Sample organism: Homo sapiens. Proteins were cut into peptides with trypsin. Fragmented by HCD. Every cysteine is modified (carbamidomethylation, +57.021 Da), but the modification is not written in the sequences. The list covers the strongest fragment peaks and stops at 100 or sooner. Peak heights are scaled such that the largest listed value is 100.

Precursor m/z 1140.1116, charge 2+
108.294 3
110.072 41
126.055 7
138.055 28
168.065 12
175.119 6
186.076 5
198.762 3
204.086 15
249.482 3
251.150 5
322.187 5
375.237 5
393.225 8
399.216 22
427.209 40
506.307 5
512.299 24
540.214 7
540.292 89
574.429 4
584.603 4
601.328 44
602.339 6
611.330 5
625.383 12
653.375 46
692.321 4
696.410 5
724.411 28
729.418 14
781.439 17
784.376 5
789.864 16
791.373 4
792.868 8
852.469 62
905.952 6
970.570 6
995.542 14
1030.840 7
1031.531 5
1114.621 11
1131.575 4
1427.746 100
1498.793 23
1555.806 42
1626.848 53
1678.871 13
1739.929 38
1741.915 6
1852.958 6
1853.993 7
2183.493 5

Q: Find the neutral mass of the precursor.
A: 2278.209 Da, the result of (m/z minus 1.00728) times 2.

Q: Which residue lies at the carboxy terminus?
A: Arginine [R].

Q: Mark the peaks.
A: 110.07 (Imm-H), 175.12 (y1), 251.15 (int HL), 322.19 (int AHL), 375.24 (y3), 393.23 (int AAHL), 399.22 (a4), 427.21 (b4), 512.30 (a5), 540.29 (b5), 601.33 (y5), 625.38 (a6), 653.38 (b6), 724.41 (b7), 729.42 (y6), 781.44 (b8), 852.47 (b9), 970.57 (y9), 995.54 (y20^2), 1114.62 (y11), 1427.75 (y14), 1498.79 (y15), 1555.81 (y16), 1626.85 (y17), 1678.87 (b18), 1739.93 (y18)

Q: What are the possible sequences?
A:
* FAAHLIAGAPSEGSGALKPELSR 99%

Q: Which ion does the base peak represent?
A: That's y14 at m/z 1427.746, in other words the last 14 residues (PSEGSGALKPELSR), charge 1+.

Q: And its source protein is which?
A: Nucleolar complex protein 3 homolog (NOC3L, Q8WTT2), residues 707 to 729.

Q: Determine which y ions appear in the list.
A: y1, y3, y5, y6, y9, y11, y14, y15, y16, y17, y18 and y20.